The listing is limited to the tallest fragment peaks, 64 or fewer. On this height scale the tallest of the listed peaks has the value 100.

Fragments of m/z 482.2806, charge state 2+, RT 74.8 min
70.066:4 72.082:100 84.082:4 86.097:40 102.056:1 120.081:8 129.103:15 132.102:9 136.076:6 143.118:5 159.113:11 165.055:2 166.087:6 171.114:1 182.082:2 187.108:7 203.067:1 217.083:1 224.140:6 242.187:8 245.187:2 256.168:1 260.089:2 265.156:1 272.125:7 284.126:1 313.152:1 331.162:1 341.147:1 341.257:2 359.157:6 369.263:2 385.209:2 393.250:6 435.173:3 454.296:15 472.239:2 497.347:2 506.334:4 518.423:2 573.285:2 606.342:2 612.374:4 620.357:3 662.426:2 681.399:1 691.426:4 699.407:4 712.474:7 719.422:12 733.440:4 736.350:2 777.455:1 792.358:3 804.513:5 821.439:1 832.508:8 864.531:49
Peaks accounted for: immonium V (72.082); immonium K-17 (84.082); immonium L/I (86.097); immonium F (120.081); a2 (159.113); y1 (166.087); b2 (187.108); int. SD (203.067); int. IK (242.187); int. SDG (260.089); y2 (265.156); int. DGV (272.125); b3-18 (284.126); a4 (331.162); b4-18 (341.147); int. VIK (341.257); b4 (359.157); int. DGVI (385.209); y3 (393.250); y4 (506.334); y6 (662.426); b7-18 (681.399); b7 (699.407); y7 (777.455)
Possible peptides:
- VSDGVIKVF (99%)
Modifications: none
Elemental formula: C45H74N10O13
Bonds covered: 7 of 8
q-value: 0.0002
Source protein: Cofilin-1 (CFL1, P23528)
Taxon: Homo sapiens
Precursor neutral mass: 962.547 Da

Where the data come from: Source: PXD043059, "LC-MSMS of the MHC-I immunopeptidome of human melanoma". The specimen is from Homo sapiens. No protease step here; the peptides were measured undigested. The experiment used orbitrap as its mass spectrometer.